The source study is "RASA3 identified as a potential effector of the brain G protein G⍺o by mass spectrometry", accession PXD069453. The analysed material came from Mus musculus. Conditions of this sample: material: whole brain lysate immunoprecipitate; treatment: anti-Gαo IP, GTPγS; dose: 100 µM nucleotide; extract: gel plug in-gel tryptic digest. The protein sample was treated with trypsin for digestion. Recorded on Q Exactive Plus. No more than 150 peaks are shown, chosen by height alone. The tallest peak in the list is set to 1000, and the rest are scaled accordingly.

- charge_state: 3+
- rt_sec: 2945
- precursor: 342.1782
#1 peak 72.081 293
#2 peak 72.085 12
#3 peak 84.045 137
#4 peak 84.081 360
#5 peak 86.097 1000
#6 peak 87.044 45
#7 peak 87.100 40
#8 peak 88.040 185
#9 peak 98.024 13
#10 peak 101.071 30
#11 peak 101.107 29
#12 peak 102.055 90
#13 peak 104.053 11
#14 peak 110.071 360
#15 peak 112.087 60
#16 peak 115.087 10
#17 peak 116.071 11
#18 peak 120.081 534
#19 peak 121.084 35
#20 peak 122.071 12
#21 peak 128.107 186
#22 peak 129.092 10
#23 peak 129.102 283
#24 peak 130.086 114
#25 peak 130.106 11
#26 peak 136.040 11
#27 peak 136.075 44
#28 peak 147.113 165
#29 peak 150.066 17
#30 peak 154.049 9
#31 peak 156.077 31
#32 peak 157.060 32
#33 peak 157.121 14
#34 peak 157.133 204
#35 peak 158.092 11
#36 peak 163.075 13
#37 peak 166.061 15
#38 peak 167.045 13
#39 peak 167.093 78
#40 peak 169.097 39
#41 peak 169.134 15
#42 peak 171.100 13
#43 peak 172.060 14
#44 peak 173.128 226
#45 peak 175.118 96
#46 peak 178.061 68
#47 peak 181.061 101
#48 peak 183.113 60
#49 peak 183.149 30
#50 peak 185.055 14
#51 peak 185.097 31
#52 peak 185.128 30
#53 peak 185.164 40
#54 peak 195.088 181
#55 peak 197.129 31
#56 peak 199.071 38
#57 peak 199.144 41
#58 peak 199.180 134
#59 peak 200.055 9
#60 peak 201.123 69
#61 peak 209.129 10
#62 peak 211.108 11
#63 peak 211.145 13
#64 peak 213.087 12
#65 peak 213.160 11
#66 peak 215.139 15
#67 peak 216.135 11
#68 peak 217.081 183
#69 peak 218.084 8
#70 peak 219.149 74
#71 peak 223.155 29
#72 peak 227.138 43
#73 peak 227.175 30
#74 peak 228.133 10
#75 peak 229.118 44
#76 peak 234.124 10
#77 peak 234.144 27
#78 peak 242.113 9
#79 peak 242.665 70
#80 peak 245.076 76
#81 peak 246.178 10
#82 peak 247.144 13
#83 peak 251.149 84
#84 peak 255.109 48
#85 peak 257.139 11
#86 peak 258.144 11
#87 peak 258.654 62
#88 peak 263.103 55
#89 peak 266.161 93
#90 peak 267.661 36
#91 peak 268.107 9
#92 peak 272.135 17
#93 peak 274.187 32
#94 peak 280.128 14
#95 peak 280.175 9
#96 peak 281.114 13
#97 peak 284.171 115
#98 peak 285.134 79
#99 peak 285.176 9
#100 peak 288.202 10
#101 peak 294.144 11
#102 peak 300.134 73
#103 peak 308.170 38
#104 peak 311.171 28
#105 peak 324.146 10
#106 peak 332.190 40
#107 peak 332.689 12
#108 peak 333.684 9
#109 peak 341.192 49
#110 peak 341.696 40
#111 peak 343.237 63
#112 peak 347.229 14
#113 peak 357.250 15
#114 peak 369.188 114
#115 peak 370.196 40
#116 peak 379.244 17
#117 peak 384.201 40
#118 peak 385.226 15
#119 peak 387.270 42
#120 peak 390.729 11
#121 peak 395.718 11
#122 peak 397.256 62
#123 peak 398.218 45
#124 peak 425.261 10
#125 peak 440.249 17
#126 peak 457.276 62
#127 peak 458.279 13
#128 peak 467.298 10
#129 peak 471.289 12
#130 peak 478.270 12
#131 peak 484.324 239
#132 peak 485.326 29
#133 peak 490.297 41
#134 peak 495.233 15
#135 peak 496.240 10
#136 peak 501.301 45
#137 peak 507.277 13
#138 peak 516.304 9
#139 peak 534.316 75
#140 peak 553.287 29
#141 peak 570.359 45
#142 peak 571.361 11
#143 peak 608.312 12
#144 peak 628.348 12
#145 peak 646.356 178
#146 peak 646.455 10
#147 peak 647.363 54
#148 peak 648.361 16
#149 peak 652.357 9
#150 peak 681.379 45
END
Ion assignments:
y1	147.113
y2	284.171
y3	397.256
y4	534.316
y4++	267.661
y5	681.379
y6++	390.729
b2	245.076
y1-H2O	129.102
y1-NH3	130.086
y2-H2O	266.161
y3-H2O	379.244
y4-H2O	516.304
a1	88.040
a2	217.081
int. VFH	384.201
int. FHI	398.218
imm(V)	72.081
imm(E-H2O)	84.045
imm(K-NH3)	84.081
imm(L/I)	86.097
imm(K)	101.107
imm(E)	102.055
imm(H)	110.071
imm(F)	120.081
imm(L/I) isotope	87.100
imm(F) isotope	121.084
y1-H2O isotope	130.106
a2 isotope	218.084
y2 isotope	285.176
Possible identities:
1. DEVFHIHK, probability 0.99
Elemental formula: C47H69N13O13
Calculated monoisotopic mass: 1023.5138 Da
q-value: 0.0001
Taxon: Mus musculus
Neutral mass: 1023.513 Da
Stretches of unproven order: D1-E2